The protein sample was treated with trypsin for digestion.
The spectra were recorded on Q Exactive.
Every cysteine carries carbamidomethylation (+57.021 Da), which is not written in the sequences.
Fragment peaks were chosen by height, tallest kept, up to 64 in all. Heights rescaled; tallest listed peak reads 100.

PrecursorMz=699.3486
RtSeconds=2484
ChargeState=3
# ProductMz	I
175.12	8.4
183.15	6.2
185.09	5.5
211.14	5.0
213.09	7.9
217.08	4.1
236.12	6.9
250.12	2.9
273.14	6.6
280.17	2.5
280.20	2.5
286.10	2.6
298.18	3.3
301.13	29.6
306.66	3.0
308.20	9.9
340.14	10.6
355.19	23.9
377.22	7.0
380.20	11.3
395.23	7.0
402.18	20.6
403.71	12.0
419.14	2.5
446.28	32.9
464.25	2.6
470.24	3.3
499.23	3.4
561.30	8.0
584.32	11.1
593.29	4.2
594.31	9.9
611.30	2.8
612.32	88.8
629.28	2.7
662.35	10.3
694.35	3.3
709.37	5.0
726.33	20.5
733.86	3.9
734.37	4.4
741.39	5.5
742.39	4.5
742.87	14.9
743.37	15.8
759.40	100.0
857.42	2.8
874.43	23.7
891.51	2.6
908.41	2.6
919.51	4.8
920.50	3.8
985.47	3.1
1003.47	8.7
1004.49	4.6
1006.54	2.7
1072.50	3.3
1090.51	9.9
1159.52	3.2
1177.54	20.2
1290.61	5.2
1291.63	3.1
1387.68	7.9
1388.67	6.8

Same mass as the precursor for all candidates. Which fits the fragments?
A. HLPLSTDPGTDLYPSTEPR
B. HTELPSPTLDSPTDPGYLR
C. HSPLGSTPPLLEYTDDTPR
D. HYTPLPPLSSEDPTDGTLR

Option D: HYTPLPPLSSEDPTDGTLR.

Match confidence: 0.99
Identified fragments: 175.12: y1, 446.28: y4, 561.30: y5, 662.35: y6, 759.40: y7, 380.20: y7++, 874.43: y8, 1003.47: y9, 1090.51: y10, 1177.54: y11, 1290.61: y12, 1387.68: y13, 694.35: y13++, 742.87: y14++, 301.13: b2, 402.18: b3, 499.23: b4, 250.12: b4++, 612.32: b5, 306.66: b5++, 709.37: b6, 355.19: b6++, 403.71: b7++, 919.51: b8, 1006.54: b9, 741.39: y7-H2O, 985.47: y9-H2O, 1072.50: y10-H2O, 1159.52: y11-H2O, 733.86: y14-H2O++, 594.31: b5-H2O, 273.14: a2, 584.32: a5, 891.51: a8, 183.15: int. PL-CO, 185.09: int. DP-CO, 211.14: int. PL, 213.09: int. DP, 217.08: int. SE, 280.17: int. PLS-H2O, 298.18: int. PLS, 308.20: int. PLP, 395.23: int. PPLS, 419.14: int. SSED, 611.30: int. PPLSSE, 629.28: int. PLSSED, 734.37: y14-H2O++ isotope, 743.37: y14++ isotope